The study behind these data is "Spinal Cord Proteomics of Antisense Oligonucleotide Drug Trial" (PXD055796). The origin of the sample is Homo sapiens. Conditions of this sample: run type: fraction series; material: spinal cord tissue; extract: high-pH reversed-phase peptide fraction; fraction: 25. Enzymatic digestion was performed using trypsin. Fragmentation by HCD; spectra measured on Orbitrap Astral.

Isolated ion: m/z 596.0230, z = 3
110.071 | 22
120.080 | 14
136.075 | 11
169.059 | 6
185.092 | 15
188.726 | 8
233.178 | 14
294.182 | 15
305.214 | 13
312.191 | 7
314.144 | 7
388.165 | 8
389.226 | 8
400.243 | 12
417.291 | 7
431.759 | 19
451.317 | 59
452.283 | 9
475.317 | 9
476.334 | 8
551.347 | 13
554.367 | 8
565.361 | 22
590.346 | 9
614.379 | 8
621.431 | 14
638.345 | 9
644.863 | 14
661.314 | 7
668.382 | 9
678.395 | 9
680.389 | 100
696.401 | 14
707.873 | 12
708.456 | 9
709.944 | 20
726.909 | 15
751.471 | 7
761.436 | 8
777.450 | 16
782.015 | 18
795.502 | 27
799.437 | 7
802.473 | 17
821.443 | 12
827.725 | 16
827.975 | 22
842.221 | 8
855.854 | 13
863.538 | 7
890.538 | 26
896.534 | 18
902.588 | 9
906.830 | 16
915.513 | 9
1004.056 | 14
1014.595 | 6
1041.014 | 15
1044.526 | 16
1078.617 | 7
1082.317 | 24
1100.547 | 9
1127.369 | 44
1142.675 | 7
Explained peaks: 451.317 -> y1+, 621.431 -> y3+, 708.456 -> y4+, 795.502 -> y5+, 896.534 -> y6+, 452.283 -> b1+, 565.361 -> b2+, 680.389 -> b3+, 777.450 -> b4+, 890.538 -> b5+, 1078.617 -> b7+, 590.346 -> p-NH3+++, 294.182 -> internal PIT-H2O, 312.191 -> internal PIT, 120.080 -> imm(F), 305.214 -> whole tag
Call: (+304.21)-FLDPITSSGIK(+304.21)
Chance of being right: 0.99
Modifications: a TMTpro tag on the N-terminus and a TMTpro tag on K11
Molecular formula: C70[13C]14H138N14[15N]4O23
Theoretical neutral mass: 1785.0533 Da
Explained intensity: 38%
Bonds covered: 9 of 10
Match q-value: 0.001
Protein: Lysophosphatidylserine lipase ABHD12 (ABHD12, Q8N2K0)